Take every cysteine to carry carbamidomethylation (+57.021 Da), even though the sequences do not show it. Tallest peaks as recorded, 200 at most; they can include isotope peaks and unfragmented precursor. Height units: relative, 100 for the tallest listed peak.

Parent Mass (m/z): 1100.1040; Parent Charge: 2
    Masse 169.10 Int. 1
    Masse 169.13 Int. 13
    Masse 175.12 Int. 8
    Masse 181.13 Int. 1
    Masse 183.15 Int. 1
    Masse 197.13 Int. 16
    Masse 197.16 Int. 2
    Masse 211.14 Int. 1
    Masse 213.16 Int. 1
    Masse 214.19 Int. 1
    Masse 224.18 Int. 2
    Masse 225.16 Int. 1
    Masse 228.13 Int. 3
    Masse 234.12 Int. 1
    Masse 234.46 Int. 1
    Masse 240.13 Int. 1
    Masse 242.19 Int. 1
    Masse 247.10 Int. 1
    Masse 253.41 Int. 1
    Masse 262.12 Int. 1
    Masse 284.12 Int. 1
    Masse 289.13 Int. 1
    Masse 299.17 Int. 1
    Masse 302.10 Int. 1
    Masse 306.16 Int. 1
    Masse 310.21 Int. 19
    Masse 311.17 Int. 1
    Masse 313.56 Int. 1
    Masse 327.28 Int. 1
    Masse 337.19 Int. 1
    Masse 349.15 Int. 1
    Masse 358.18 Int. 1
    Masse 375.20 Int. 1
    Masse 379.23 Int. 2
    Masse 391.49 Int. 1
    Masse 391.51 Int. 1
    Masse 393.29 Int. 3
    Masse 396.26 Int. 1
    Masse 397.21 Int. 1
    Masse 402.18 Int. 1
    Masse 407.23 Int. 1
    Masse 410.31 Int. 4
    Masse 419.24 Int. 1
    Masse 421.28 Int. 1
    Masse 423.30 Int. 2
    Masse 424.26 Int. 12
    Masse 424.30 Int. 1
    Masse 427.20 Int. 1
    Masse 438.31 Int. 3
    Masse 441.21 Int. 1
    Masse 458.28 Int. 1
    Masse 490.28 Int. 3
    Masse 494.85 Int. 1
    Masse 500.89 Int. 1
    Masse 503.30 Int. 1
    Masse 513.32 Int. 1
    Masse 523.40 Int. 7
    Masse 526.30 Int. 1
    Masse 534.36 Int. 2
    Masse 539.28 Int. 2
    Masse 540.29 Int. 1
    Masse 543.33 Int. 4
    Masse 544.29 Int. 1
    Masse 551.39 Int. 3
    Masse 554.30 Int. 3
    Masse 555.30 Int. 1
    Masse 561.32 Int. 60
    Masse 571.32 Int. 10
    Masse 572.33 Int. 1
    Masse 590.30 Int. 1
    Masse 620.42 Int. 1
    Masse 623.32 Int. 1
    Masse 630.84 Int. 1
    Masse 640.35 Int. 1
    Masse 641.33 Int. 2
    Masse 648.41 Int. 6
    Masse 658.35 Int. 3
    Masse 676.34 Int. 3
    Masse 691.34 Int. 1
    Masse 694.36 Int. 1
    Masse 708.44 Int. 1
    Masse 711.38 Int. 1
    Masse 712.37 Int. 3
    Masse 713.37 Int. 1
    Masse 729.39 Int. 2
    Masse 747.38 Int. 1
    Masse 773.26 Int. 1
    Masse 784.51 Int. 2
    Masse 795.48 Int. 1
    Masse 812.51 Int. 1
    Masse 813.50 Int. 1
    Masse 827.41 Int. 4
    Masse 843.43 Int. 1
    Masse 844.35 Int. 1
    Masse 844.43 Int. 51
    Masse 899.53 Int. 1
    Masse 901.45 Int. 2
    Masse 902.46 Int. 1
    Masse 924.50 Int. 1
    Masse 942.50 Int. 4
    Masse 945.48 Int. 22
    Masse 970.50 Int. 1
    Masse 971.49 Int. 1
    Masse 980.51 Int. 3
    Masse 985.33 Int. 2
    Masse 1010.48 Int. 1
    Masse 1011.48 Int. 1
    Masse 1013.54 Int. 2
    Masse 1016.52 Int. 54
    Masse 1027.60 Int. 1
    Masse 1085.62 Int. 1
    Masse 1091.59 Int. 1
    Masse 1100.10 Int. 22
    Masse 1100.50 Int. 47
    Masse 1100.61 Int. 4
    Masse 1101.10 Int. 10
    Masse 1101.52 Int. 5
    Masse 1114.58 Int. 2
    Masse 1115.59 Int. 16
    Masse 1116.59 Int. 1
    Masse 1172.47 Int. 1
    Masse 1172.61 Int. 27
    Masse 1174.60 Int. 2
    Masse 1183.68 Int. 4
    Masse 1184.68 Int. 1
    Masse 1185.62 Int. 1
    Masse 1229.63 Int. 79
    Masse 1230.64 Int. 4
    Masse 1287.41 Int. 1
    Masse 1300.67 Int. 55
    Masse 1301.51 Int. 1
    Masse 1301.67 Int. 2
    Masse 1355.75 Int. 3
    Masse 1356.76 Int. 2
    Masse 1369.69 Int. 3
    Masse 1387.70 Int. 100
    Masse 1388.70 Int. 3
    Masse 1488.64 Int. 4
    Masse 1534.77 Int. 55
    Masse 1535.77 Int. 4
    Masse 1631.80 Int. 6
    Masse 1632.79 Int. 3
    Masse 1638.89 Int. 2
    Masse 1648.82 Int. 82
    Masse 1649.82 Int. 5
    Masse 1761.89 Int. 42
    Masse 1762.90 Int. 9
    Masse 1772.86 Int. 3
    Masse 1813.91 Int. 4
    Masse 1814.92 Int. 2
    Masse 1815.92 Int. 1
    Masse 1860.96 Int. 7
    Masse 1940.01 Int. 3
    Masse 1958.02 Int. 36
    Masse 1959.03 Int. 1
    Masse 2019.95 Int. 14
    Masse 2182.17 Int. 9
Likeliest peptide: KLPVLNFSAGGVATPADAALMR
Confidence: almost certain
Chemical formula: C98H163N27O28S | Cleavages seen: 20 of 21 | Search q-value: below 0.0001 | Protein match: Pyridoxal 5'-phosphate synthase subunit PdxS (pdxS, A0A0B7GZH6) | Residues: 198-219 | Measured neutral mass: 2198.193 Da | Order not shown by the fragments: K1-L2
Annotation: 169.10 is internal PA, 169.13 is internal PV-CO, 175.12 is y1, 183.15 is internal LP-CO, 197.13 is internal PV, 211.14 is internal LP, 213.16 is internal VL, 214.19 is a2, 224.18 is b2-H2O, 225.16 is b2-NH3, 228.13 is internal LN, 234.12 is internal NF-CO, 242.19 is b2, 262.12 is internal NF, 284.12 is internal PAD, 289.13 is y2-NH3, 306.16 is y2, 310.21 is internal LPV, 349.15 is internal NFS, 375.20 is internal LNF, 410.31 is a4, 419.24 is y3, 421.28 is b4-NH3, 423.30 is internal LPVL, 424.26 is internal PVLN, 424.30 is internal LPVL+i, 438.31 is b4, 490.28 is y4, 523.40 is a5, 534.36 is b5-NH3, 539.28 is internal PADAAL, 540.29 is internal PADAAL+i, 551.39 is b5, 561.32 is y5, 571.32 is internal PVLNF, 572.33 is internal PVLNF+i, 648.41 is b6-NH3, 658.35 is internal PVLNFS, 676.34 is y6, 694.36 is y15^2, 747.38 is y7, 784.51 is a7, 795.48 is b7-NH3, 812.51 is b7, 827.41 is y8-NH3, 844.43 is y8, 899.53 is b8, 945.48 is y9, 970.50 is y20-H2O^2, 1016.52 is y10, 1027.60 is b10, 1091.59 is prec-NH3^2, 1100.10 is prec^2, 1100.61 is prec^2+i, 1115.59 is y11, 1116.59 is y11+i, 1172.61 is y12, 1183.68 is b12, 1184.68 is b12+i, 1229.63 is y13, 1230.64 is y13+i, 1300.67 is y14, 1301.67 is y14+i, 1369.69 is y15-H2O, 1387.70 is y15, 1388.70 is y15+i, 1534.77 is y16, 1535.77 is y16+i, 1638.89 is b17, 1648.82 is y17, 1649.82 is y17+i, 1761.89 is y18, 1762.90 is y18+i, 1860.96 is y19, 1940.01 is y20-H2O, 1958.02 is y20, 1959.03 is y20+i

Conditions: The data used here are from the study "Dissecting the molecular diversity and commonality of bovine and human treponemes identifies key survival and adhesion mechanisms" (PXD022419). Sample conditions: organism: Treponema phagedenis; material: cell pellet. Proteolysis was carried out with trypsin. The experiment used Q Exactive as its mass spectrometer.